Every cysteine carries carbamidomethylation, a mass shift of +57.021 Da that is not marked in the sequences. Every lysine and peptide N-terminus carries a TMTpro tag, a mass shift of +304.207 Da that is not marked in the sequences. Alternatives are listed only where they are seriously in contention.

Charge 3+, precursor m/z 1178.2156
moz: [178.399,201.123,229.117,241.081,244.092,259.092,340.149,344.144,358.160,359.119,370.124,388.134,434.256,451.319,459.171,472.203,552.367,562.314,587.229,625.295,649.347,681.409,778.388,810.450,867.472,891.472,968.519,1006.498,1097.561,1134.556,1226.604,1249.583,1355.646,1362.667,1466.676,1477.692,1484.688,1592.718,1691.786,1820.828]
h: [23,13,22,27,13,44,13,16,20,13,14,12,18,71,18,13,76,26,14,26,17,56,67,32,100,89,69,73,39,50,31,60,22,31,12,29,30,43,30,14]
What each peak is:
ion	m/z
y5	867.47
b5	891.47
y2	552.37
b6	1006.50
y1	451.32
y6	968.52
b4	778.39
b8	1249.58
y3	681.41
b7	1134.56
int EE	259.09
b11	1592.72
y7	1097.56
y4	810.45
y8	1226.60
b9	1362.67
y10	1484.69
b12	1691.79
b10	1477.69
int EE-H2O	241.08
b2	562.31
int LD	229.12
y9	1355.65
int ELD	358.16
b1	434.26
int DLDD	459.17
b3	649.35
int DLD	344.14
b13	1820.83
int EEE-H2O	370.12
int LDQD	472.20
int LD-CO	201.12
int DQ	244.09
int ELD-H2O	340.15
int DQD	359.12
y10-H2O	1466.68
int EEE	388.13
Proposed peptide: EQSELDQDLDDVEEVEEEETGEETK (almost certain)
Mods: only the fixed ones | Elemental formula: C133[13C]14H232N30[15N]4O65 | Monoisotopic mass: 3531.6245 Da | Explained intensity: 95% | Bond coverage: 23 of 24 | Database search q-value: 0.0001 | Protein's organism: Homo sapiens | Measured neutral mass: 3531.625 Da | Stretches of unproven order: E14-V15

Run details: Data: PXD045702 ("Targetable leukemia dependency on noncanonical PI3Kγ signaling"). The sample was prepared from Homo sapiens. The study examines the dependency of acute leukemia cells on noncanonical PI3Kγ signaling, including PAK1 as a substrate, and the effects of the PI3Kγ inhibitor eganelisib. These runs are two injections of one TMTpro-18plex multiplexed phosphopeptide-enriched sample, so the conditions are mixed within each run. Sample details: extract: phosphopeptide enrichment (Fe-NTA). Cleaved with trypsin. Note that the data were acquired on Orbitrap Fusion Lumos with HCD fragmentation.